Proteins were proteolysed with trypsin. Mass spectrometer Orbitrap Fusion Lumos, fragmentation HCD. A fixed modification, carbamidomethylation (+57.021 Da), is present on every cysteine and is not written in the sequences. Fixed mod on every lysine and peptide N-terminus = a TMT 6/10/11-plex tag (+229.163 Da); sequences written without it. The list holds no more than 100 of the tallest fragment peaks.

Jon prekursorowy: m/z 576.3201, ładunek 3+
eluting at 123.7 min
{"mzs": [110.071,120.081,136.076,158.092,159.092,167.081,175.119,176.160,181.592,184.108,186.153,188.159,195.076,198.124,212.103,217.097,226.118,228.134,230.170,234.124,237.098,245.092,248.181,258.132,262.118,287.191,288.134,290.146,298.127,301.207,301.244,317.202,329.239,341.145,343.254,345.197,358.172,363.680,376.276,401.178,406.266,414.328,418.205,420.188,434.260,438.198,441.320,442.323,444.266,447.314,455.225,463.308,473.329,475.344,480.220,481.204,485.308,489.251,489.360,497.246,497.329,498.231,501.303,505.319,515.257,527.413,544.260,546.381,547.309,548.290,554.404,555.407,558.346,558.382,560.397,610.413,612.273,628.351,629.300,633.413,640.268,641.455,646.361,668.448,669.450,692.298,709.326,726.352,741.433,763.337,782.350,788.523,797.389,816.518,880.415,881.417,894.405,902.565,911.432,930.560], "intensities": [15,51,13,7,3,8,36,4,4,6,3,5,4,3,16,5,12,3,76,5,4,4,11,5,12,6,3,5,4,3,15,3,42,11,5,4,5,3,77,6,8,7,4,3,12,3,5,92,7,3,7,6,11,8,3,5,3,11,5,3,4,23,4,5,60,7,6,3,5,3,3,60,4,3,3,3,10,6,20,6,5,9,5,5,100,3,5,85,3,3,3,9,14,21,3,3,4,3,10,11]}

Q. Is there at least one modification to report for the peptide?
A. None.

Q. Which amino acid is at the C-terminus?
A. Arginine, symbol R.

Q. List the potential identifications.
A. VLINFNAPNPQDR - 0.99

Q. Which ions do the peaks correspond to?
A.
120.081 → immonium F
158.092 → y1-NH3
175.119 → y1
184.108 → int. PN-CO
198.124 → int. PQ-CO
212.103 → int. PN
226.118 → int. PQ
228.134 → int. IN
230.170 → whole tag
234.124 → int. NF-CO
258.132 → y4++
262.118 → int. NF
290.146 → y2
301.244 → a1
329.239 → b1
341.145 → int. PQD
363.680 → y6++
401.178 → y3-NH3
414.328 → a2
418.205 → y3
442.323 → b2
497.246 → y4-H2O
498.231 → y4-NH3
515.257 → y4
527.413 → a3
555.407 → b3
612.273 → y5-NH3
629.300 → y5
641.455 → a4
669.450 → b4
709.326 → y6-NH3
726.352 → y6
788.523 → a5
797.389 → y7
816.518 → b5
894.405 → y8-NH3
902.565 → a6
911.432 → y8
930.560 → b6

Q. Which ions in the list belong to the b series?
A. b1, b2, b3, b4, b5 and b6.